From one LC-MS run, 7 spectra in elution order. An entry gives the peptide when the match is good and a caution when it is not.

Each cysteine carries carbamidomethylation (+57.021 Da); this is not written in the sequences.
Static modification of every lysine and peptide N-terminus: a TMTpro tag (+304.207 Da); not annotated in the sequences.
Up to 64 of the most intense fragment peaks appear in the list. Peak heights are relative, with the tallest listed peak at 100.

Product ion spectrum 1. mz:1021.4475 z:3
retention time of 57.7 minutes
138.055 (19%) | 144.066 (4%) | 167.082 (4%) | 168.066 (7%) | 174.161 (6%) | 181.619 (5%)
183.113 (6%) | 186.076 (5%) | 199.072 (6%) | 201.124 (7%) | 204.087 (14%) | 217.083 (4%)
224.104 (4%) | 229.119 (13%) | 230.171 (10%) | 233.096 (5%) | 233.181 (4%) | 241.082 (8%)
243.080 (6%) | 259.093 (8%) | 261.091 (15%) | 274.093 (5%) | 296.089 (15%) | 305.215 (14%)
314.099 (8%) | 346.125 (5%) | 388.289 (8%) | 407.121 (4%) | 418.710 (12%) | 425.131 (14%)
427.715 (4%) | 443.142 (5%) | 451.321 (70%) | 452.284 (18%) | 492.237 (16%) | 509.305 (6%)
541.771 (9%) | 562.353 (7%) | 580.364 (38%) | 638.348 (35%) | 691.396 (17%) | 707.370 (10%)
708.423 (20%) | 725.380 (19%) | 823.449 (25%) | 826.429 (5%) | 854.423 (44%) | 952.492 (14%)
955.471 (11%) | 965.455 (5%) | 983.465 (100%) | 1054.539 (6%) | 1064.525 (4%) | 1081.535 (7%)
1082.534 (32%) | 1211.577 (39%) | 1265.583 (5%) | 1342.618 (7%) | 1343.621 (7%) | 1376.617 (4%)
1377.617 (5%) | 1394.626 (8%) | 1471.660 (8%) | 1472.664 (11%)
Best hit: FGESEEVEMEVES[+79.9663]DEEDQEK
Confidence in the match: 99%
Matched intensity: 77% | Species: Mus musculus
Labelled peaks: 451.321 y1 +K, 580.364 y2 +E, 708.423 y3 +Q, 823.449 y4 +D, 952.492 y5 +E, 1081.535 y6 +E, 452.284 b1 +F, 509.305 b2 +G, 638.348 b3 +E, 725.380 b4 +S, 854.423 b5 +E, 983.465 b6 +E, 1082.534 b7 +V, 1211.577 b8 +E, 1342.618 b9 +M, 1471.660 b10 +E, 562.353 y2-18, 691.396 y3-17, 1265.583 y8-98, 1394.626 y9-98, 707.370 b4-18, 965.455 b6-18, 1064.525 b7-18, 826.429 a5, 955.471 a6, 1054.539 a7, 199.072 internal ES-18, 201.124 internal EV-28, 217.083 internal ES, 229.119 internal EV, 233.096 internal EM-28, 241.082 internal EE-18, 243.080 internal EM-18, 259.093 internal EE, 261.091 internal EM, 346.125 internal ESE, 305.215 cleaved tag, 1343.621 b9 isotope, 1472.664 b10 isotope

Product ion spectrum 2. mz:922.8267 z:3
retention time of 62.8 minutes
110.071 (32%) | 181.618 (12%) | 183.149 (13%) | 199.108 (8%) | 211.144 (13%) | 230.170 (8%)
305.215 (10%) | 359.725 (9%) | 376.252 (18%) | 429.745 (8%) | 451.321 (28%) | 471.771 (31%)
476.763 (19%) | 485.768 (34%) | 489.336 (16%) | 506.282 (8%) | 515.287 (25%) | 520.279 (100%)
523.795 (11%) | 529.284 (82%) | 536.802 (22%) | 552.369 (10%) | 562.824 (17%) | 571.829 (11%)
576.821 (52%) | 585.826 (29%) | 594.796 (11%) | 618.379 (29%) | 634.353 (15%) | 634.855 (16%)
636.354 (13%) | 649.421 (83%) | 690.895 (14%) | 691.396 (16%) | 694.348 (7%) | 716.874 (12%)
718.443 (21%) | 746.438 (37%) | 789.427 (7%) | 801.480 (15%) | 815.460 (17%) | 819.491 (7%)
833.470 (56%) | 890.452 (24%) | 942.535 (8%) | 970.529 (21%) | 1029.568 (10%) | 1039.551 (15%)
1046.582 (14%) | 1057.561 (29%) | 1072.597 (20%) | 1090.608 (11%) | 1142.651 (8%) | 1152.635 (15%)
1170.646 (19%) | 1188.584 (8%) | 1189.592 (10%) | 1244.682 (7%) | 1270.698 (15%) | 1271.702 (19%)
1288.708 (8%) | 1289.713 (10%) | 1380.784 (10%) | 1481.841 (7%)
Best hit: ALEQSHSLPLPTPSSTS[+79.9663]PTK
Confidence in the match: 98%
Matched intensity: 78% | Species: Mus musculus
Labelled peaks: 451.321 y1 +K, 552.369 y2 +T, 649.421 y3 +P, 1188.584 y8, 594.796 y8^2+, 376.252 b1 +A, 489.336 b2 +L, 618.379 b3 +E, 746.438 b4 +Q, 833.470 b5 +S, 970.529 b6 +H, 485.768 b6^2+, 1057.561 b7 +S, 529.284 b7^2+, 1170.646 b8 +L, 585.826 b8^2+, 634.353 b9^2+ +P, 1380.784 b10 +L, 690.895 b10^2+, 718.443 y4-98, 359.725 y4-98^2+, 819.491 y5-98, 1090.608 y8-98, 1288.708 y10-98, 890.452 y14-17^2+, 815.460 b5-18, 476.763 b6-18^2+, 1039.551 b7-18, 520.279 b7-18^2+, 1152.635 b8-18, 576.821 b8-18^2+, 942.535 a6, 1029.568 a7, 1142.651 a8, 183.149 internal LP-28, 199.108 internal PT, 211.144 internal LP, 110.071 H immonium, 305.215 cleaved tag, 634.855 b9^2+ isotope, 691.396 b10^2+ isotope, 1189.592 y8 isotope, 1289.713 y10-98 isotope

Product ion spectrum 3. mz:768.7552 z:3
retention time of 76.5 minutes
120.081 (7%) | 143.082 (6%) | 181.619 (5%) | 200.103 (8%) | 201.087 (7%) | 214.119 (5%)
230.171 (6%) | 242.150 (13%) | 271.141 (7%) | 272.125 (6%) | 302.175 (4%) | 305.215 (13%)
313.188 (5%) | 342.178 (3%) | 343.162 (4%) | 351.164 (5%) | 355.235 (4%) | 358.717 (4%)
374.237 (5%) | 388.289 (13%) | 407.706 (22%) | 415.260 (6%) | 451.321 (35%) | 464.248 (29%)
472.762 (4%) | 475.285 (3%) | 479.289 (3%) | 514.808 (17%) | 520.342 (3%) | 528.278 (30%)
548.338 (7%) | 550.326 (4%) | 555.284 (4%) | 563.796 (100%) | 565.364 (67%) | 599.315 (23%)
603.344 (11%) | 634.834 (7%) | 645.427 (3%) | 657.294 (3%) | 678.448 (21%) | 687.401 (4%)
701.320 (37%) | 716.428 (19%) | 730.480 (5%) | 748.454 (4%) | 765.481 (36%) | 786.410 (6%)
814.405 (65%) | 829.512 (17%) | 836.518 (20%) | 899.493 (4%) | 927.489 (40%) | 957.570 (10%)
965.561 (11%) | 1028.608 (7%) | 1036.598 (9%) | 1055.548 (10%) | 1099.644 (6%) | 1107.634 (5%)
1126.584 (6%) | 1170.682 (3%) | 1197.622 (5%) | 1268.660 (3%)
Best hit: S[+79.9663]TQLLQAAAAEASLNK
Confidence in the match: 90%
Other possibilities: ST[+79.9663]QLLQAAAAEASLNK (confidence 5%)
Matched intensity: 64% | Species: Mus musculus
Labelled peaks under the best match: 451.321 y1 +K, 565.364 y2 +N, 678.448 y3 +L, 765.481 y4 +S, 836.518 y5 +A, 965.561 y6 +E, 1036.598 y7 +A, 1107.634 y8 +A, 701.320 b3 +S[+79.9663]TQ, 814.405 b4 +L, 927.489 b5 +L, 1055.548 b6 +Q, 1126.584 b7 +A, 1197.622 b8 +A, 1268.660 b9 +A, 548.338 y2-17, 748.454 y4-17, 374.237 y4-18^2+, 475.285 b2-98, 603.344 b3-98, 716.428 b4-98, 829.512 b5-98, 957.570 b6-98, 1028.608 b7-98, 1099.644 b8-98, 1170.682 b9-98, 786.410 a4, 899.493 a5, 143.082 internal AA, 200.103 internal QA, 201.087 internal AE, 214.119 internal AAA, 242.150 internal QL, 271.141 internal QAA, 272.125 internal AAE, 313.188 internal LQA, 342.178 internal QAAA, 343.162 internal AAAE, 355.235 internal QLL, 305.215 cleaved tag

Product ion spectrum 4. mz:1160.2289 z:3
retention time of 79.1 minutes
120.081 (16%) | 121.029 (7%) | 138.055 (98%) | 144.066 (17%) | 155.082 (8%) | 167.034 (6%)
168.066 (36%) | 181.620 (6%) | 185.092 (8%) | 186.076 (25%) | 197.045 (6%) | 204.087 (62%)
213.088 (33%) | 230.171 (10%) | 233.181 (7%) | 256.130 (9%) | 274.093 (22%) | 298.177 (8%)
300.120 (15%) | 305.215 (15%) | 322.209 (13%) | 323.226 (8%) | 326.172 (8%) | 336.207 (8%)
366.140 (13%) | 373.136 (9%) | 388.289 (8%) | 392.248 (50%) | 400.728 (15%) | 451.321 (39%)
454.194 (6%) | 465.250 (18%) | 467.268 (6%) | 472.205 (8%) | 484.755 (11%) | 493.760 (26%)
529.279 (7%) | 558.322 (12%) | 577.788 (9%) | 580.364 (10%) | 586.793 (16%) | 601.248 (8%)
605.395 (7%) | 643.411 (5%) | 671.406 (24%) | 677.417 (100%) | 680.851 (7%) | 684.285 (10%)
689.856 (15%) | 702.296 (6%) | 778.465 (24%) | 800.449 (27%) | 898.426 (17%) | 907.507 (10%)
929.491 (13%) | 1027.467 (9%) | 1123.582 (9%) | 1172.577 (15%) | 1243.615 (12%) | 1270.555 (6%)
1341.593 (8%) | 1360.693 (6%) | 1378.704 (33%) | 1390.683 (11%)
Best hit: SPS[+79.9663]LEEGADAFISSPDIPGTSEETPEK
Confidence in the match: 80%
Other possibilities: S[+79.9663]PSLEEGADAFISSPDIPGTSEETPEK (confidence 20%)
Species: Mus musculus
Labelled peaks under the best match: 451.321 y1 +K, 580.364 y2 +E, 677.417 y3 +P, 778.465 y4 +T, 907.507 y5 +E, 1123.582 y7 +SE, 1378.704 y10 +PGT, 689.856 y10^2+, 392.248 b1 +S, 898.426 b5, 1027.467 b6 +E, 1270.555 b9 +GAD, 1341.593 b10 +A, 1360.693 y10-18, 680.851 y10-18^2+, 558.322 b3-98, 671.406 b4-98, 800.449 b5-98, 929.491 b6-98, 1172.577 b9-98, 1243.615 b10-98, 1390.683 b11-98, 155.082 internal PG, 185.092 internal SP, 213.088 internal PD, 256.130 internal PGT, 300.120 internal SPD, 326.172 internal PDI, 373.136 internal EGAD, 472.205 internal PGTSE, 601.248 internal PGTSEE, 120.081 F immonium, 305.215 cleaved tag

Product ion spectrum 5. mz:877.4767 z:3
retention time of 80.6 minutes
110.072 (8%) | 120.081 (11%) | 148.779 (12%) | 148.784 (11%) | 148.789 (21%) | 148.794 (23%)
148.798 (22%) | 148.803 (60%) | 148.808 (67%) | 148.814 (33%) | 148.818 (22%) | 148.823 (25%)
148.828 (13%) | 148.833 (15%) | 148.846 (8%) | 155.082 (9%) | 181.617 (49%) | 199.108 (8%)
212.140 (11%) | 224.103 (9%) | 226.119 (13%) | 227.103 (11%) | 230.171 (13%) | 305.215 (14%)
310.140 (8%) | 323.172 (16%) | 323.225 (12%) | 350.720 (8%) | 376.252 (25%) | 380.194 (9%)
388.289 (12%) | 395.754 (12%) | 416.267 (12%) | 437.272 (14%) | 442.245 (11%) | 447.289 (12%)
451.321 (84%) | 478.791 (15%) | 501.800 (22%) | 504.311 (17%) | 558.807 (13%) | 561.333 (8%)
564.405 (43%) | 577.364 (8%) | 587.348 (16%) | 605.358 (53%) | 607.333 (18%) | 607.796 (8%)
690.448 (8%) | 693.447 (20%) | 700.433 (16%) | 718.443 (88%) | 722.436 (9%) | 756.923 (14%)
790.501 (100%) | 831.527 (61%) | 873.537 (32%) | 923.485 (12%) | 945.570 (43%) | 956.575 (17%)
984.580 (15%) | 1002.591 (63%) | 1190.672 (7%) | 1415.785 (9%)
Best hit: AAGTLLNGPPQFSTT[+79.9663]PEIK
Confidence in the match: 95%
Matched intensity: 56% | Species: Mus musculus
Labelled peaks: 451.321 y1 +K, 564.405 y2 +I, 693.447 y3 +E, 790.501 y4 +P, 395.754 y4^2+, 376.252 b1 +A, 447.289 b2 +A, 504.311 b3 +G, 605.358 b4 +T, 718.443 b5 +L, 831.527 b6 +L, 945.570 b7 +N, 1002.591 b8 +G, 873.537 y5-98, 437.272 y5-98^2+, 587.348 b4-18, 700.433 b5-18, 984.580 b8-18, 577.364 a4, 690.448 a5, 155.082 internal GP, 199.108 internal PE-28, 226.119 internal PQ, 227.103 internal PE, 323.172 internal PPQ, 380.194 internal GPPQ, 120.081 F immonium, 305.215 cleaved tag

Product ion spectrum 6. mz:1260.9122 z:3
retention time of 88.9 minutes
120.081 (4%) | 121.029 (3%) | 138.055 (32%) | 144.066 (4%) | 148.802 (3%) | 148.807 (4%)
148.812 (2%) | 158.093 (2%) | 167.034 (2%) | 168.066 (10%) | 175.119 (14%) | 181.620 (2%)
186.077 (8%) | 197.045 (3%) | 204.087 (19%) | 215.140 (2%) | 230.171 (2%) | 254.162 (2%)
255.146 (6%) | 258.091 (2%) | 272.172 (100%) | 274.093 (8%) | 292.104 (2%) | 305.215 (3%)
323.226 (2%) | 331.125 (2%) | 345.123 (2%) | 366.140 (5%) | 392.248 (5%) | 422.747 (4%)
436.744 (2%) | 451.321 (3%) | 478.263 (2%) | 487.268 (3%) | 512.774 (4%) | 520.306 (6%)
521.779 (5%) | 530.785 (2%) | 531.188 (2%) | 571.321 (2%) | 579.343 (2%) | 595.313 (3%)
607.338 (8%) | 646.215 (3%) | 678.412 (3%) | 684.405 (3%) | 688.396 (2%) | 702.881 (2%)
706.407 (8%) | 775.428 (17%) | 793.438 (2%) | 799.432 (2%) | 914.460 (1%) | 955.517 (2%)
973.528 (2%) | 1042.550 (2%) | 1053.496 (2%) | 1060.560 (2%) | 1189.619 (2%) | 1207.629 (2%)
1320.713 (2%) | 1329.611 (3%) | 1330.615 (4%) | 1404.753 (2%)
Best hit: SQSVS[+79.9663]PTSFLTISNEGSEESPCSADDLLADPR
Confidence in the match: 85%
Other possibilities: SQSVSPT[+79.9663]SFLTISNEGSEESPCSADDLLADPR (confidence 5%)
Matched intensity: 59% | Species: Mus musculus
Labelled peaks under the best match: 175.119 y1 +R, 272.172 y2 +P, 571.321 y5 +LAD, 684.405 y6 +L, 799.432 y7 +D, 914.460 y8 +D, 1329.611 y12, 392.248 b1 +S, 520.306 b2 +Q, 607.338 b3 +S, 706.407 b4 +V, 158.093 y1-17, 254.162 y2-18, 255.146 y2-17, 688.396 b4-18, 775.428 b5-98, 973.528 b7-98, 1053.496 b7-18, 1060.560 b8-98, 1207.629 b9-98, 1320.713 b10-98, 579.343 a3, 678.412 a4, 215.140 internal LT, 258.091 internal PC, 331.125 internal SNE, 345.123 internal SPC, 531.188 internal PCSAD, 646.215 internal PCSADD, 120.081 F immonium, 305.215 cleaved tag, 1330.615 y12 isotope

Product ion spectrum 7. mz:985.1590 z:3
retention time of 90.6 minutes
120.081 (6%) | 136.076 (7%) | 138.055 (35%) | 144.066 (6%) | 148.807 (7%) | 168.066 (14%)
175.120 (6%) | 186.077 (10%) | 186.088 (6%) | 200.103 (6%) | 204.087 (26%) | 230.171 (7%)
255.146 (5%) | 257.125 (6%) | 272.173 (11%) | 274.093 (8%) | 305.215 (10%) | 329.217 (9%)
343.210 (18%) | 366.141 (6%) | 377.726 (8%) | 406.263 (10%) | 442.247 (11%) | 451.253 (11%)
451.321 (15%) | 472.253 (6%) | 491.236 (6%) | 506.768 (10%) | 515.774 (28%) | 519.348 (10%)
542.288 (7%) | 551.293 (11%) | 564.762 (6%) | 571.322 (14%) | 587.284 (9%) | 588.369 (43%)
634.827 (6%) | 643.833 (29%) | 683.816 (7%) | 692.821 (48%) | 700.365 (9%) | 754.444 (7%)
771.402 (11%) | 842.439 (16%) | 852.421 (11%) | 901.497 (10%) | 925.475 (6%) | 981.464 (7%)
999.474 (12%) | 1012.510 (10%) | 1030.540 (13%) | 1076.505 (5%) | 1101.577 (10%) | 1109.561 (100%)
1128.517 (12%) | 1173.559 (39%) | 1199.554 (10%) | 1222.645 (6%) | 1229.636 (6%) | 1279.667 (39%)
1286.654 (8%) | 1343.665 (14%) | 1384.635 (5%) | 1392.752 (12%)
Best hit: TLS[+79.9663]PSEEAQGLLGLPSM[+15.9949]AAEVEAPR
Confidence in the match: 99%
Matched intensity: 61% | Species: Mus musculus
Labelled peaks: 175.120 y1 +R, 272.173 y2 +P, 343.210 y3 +A, 472.253 y4 +E, 571.322 y5 +V, 700.365 y6 +E, 771.402 y7 +A, 842.439 y8 +A, 1076.505 y10 +SM[+15.9949], 1173.559 y11 +P, 587.284 y11^2+, 1286.654 y12 +L, 1343.665 y13 +G, 406.263 b1 +T, 519.348 b2 +L, 999.474 b6, 1128.517 b7 +E, 1199.554 b8 +A, 1384.635 b10 +QG, 255.146 y2-17, 925.475 y9-64, 1012.510 y10-64, 1109.561 y11-64, 1222.645 y12-64, 634.827 y12-18^2+, 1279.667 y13-64, 1392.752 y14-64, 588.369 b3-98, 852.421 b5-18, 901.497 b6-98, 981.464 b6-18, 1030.540 b7-98, 1101.577 b8-98, 1229.636 b9-98, 186.088 internal QG, 200.103 internal AQ, 257.125 internal AQG, 305.215 cleaved tag

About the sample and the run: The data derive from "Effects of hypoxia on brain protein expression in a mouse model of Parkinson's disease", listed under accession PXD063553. This one is from Mus musculus. Sample details: strain: C57BL/6J; material: substantia nigra; extract: phosphopeptide enrichment (Fe-NTA); method: TMTpro multiplex, Orbitrap LC-MS/MS; mixed conditions: alpha-synuclein monomer or preformed fibril injection, normoxia (21% oxygen) or hypoxia (11% oxygen). Protein digestion was performed with trypsin. Precursors were fragmented using HCD.